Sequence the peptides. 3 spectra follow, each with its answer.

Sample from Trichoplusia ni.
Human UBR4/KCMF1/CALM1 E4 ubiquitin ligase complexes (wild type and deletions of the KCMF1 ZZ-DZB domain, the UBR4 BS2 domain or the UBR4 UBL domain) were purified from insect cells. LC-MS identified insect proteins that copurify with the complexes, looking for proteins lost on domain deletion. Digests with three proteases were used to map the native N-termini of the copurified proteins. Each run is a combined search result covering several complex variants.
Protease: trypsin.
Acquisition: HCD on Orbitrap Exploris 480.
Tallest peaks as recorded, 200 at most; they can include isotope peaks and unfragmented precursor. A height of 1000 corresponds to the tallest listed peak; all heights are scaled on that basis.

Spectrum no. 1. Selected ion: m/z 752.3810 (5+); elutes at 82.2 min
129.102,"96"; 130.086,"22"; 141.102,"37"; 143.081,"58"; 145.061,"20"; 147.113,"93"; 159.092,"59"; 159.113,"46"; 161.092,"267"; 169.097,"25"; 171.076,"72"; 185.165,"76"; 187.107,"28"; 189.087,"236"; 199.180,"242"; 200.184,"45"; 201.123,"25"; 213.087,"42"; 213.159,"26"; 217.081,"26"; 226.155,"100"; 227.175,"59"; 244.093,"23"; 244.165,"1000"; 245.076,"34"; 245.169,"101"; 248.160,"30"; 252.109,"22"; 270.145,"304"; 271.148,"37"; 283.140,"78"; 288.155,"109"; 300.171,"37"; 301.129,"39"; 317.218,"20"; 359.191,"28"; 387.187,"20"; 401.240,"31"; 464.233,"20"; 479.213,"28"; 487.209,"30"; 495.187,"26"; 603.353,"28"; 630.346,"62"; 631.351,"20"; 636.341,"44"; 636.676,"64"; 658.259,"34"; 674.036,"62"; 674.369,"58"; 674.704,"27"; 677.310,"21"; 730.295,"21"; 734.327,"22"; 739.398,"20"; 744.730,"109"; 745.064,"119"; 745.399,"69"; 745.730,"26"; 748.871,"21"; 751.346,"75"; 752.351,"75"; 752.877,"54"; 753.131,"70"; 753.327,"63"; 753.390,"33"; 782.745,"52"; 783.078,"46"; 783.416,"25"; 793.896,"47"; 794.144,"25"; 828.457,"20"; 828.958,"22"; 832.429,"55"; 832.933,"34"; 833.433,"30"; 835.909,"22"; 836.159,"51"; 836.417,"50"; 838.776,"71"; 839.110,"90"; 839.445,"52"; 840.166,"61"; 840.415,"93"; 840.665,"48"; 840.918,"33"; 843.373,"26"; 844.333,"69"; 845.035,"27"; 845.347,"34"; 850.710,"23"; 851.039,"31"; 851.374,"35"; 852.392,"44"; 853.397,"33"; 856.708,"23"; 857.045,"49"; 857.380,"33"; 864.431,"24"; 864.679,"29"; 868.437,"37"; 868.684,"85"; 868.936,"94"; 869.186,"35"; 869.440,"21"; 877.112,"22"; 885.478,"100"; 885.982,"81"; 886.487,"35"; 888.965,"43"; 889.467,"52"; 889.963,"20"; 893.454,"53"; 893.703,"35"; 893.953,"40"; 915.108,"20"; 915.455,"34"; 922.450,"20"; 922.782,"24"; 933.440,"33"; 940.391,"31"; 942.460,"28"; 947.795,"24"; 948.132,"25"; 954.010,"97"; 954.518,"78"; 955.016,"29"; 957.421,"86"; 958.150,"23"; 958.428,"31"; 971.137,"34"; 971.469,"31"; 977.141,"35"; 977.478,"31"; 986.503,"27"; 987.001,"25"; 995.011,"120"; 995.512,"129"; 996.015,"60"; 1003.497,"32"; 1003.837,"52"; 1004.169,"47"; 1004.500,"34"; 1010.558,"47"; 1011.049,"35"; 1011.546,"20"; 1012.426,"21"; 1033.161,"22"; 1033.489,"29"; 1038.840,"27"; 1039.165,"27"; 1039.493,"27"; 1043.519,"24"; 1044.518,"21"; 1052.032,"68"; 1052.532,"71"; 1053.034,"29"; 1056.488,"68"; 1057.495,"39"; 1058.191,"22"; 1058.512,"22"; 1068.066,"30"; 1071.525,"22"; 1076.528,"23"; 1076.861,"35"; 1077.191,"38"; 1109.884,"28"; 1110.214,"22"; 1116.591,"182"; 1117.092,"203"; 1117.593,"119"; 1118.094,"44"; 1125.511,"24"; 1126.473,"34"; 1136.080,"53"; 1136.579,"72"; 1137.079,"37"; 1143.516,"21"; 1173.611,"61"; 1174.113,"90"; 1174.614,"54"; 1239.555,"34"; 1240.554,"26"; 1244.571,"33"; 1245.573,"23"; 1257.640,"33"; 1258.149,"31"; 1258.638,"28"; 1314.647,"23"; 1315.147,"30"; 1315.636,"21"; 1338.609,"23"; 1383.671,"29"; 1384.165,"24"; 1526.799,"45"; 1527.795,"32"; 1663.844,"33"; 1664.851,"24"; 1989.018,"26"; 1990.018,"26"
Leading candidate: TSVIWYHNENPANPDIHNTVRATLNGNVSLADPK
Match confidence: high
Precursor mass error: +2.1 ppm | From protein: Xaa-Pro aminopeptidase 3 (LOC113494580, A0A7E5VKQ5) | Order taken from the database: T1-S2, W5-Y6, H7-N10, P11-A12, T19-L24, N25-V28, S29-A31
Ion assignments:
| m/z | ion |
|---|---|
| 129.102 | y1-H2O |
| 130.086 | y1-NH3 |
| 141.102 | int. PA-CO |
| 147.113 | y1 |
| 159.092 | imm W |
| 159.113 | int. SV-CO |
| 161.092 | a2 |
| 169.097 | int. PA |
| 171.076 | b2-H2O |
| 185.165 | int. VI-CO |
| 187.107 | int. SV |
| 189.087 | b2 |
| 201.123 | int. TV |
| 213.087 | int. PD |
| 213.159 | int. VI |
| 226.155 | y2-H2O |
| 244.093 | int. NE |
| 244.165 | y2 |
| 245.169 | y2+i |
| 252.109 | int. HN |
| 270.145 | b3-H2O |
| 271.148 | b3-H2O+i |
| 283.140 | int. NPA |
| 288.155 | b3 |
| 300.171 | int. IW |
| 301.129 | int. YH |
| 359.191 | y3 |
| 387.187 | int. SLAD |
| 401.240 | b4 |
| 487.209 | int. WYH |
| 630.346 | y6 |
| 631.351 | y6+i |
| 636.341 | y18^3 |
| 636.676 | y18^3+i |
| 674.036 | y19^3 |
| 674.369 | y19^3+i |
| 674.704 | y19^3+2i |
| 744.730 | y21^3 |
| 745.064 | y21^3+i |
| 745.399 | y21^3+2i |
| 745.730 | y21^3+3i |
| 782.745 | y22^3 |
| 783.078 | y22^3+i |
| 783.416 | y22^3+2i |
| 828.457 | y16^2 |
| 828.958 | y16^2+i |
| 838.776 | y24^3 |
| 839.110 | y24^3+i |
| 839.445 | y24^3+2i |
| 885.478 | y17^2 |
| 885.982 | y17^2+i |
| 886.487 | y17^2+2i |
| 915.455 | b24^3 |
| 954.010 | y18^2 |
| 954.518 | y18^2+i |
| 955.016 | y18^2+2i |
| 1003.497 | y28^3 |
| 1003.837 | y28^3+i |
| 1004.169 | y28^3+2i |
| 1004.500 | y28^3+3i |
| 1010.558 | y19^2 |
| 1043.519 | b28^3 |
| 1068.066 | y20^2 |
| 1116.591 | y21^2 |
| 1117.092 | y21^2+i |
| 1117.593 | y21^2+2i |
| 1118.094 | y21^2+3i |
| 1173.611 | y22^2 |
| 1174.113 | y22^2+i |
| 1174.614 | y22^2+2i |
| 1244.571 | b10 |
| 1245.573 | b10+i |

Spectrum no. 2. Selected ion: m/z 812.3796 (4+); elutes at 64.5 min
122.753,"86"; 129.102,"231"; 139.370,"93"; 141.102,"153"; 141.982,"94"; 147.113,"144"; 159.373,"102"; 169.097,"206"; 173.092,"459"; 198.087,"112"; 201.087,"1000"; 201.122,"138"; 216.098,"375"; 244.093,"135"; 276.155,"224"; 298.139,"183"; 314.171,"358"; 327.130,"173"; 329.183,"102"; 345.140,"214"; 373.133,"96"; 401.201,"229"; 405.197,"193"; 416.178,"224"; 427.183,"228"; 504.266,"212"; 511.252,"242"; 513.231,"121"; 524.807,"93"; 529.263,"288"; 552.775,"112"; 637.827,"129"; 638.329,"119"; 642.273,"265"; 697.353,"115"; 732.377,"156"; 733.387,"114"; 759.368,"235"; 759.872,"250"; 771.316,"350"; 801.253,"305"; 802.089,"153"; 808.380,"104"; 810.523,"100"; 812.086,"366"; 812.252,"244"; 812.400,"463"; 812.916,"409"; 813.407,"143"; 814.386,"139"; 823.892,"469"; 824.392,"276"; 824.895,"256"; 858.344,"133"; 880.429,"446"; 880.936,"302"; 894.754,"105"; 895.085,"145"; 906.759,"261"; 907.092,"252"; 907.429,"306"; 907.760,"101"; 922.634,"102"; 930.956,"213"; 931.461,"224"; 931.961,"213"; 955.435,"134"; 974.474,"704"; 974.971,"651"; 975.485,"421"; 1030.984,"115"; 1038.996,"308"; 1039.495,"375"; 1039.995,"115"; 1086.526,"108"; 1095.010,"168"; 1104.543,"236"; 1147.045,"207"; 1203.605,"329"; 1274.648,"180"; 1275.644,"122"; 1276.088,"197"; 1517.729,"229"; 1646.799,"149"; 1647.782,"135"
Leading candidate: AEISQPAEESQESTIENEAVEKDEVVEEK
Match confidence: very high
Precursor mass error: -1.7 ppm | From protein: Remodeling and spacing factor 1-like (LOC113497447, A0A7E5VXF6) | Order taken from the database: A1-E2, P6-A7, S10-Q11, N17-E18, E21-D23, E24-V25
Ion assignments:
| m/z | ion |
|---|---|
| 129.102 | y1-H2O |
| 141.102 | int. PA-CO |
| 147.113 | y1 |
| 169.097 | int. PA |
| 173.092 | a2 |
| 198.087 | int. SQ-H2O |
| 201.087 | b2 |
| 201.122 | int. IS |
| 216.098 | int. SQ |
| 244.093 | int. EN |
| 276.155 | y2 |
| 298.139 | int. PAE |
| 314.171 | b3 |
| 327.130 | int. ESQ-H2O |
| 329.183 | int. ISQ |
| 345.140 | int. ESQ |
| 373.133 | int. ENE |
| 401.201 | b4 |
| 405.197 | y3 |
| 427.183 | int. PAEE |
| 504.266 | y4 |
| 511.252 | b5-H2O |
| 529.263 | b5 |
| 552.775 | y9^2 |
| 637.827 | y11^2 |
| 638.329 | y11^2+i |
| 642.273 | int. PAEESQ |
| 697.353 | b7 |
| 732.377 | y6 |
| 733.387 | y6+i |
| 759.368 | y13^2 |
| 759.872 | y13^2+i |
| 808.380 | b8-H2O |
| 823.892 | y14^2 |
| 824.392 | y14^2+i |
| 824.895 | y14^2+2i |
| 880.429 | y15^2 |
| 880.936 | y15^2+i |
| 906.759 | y24^3 |
| 907.092 | y24^3+i |
| 907.429 | y24^3+2i |
| 907.760 | y24^3+3i |
| 930.956 | y16^2 |
| 931.461 | y16^2+i |
| 931.961 | y16^2+2i |
| 955.435 | b9 |
| 974.474 | y17^2 |
| 974.971 | y17^2+i |
| 1038.996 | y18^2 |
| 1039.495 | y18^2+i |
| 1039.995 | y18^2+2i |
| 1086.526 | y9-H2O |
| 1104.543 | y9 |
| 1203.605 | y10 |
| 1274.648 | y11 |
| 1275.644 | y11+i |
| 1517.729 | y13 |

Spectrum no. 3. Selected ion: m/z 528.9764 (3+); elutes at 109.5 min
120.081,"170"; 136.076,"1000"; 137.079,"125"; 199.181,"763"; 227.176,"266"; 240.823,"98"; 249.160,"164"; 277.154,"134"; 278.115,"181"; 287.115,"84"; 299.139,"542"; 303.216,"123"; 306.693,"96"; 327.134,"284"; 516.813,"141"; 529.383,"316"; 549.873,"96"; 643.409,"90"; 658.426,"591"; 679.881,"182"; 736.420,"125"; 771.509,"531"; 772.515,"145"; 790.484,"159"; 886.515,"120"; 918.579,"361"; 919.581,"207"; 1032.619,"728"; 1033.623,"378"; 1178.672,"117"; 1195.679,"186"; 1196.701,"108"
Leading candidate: ILYYNFIELLRK
Match confidence: very high
Precursor mass error: -0.1 ppm | From protein: Telomerase-binding protein EST1A isoform X1 (LOC113506987, A0A7E5WZL5) | Order taken from the database: E8-L10, R11-K12
Ion assignments:
| m/z | ion |
|---|---|
| 120.081 | imm F |
| 136.076 | imm Y |
| 137.079 | imm Y+i |
| 199.181 | a2 |
| 227.176 | b2 |
| 249.160 | int. LY-CO |
| 277.154 | int. LY |
| 278.115 | int. YN |
| 299.139 | int. YY-CO |
| 303.216 | y2 |
| 327.134 | int. YY |
| 516.813 | y8^2 |
| 658.426 | y5 |
| 679.881 | y10^2 |
| 736.420 | y11^2 |
| 771.509 | y6 |
| 772.515 | y6+i |
| 918.579 | y7 |
| 919.581 | y7+i |
| 1032.619 | y8 |
| 1033.623 | y8+i |
| 1195.679 | y9 |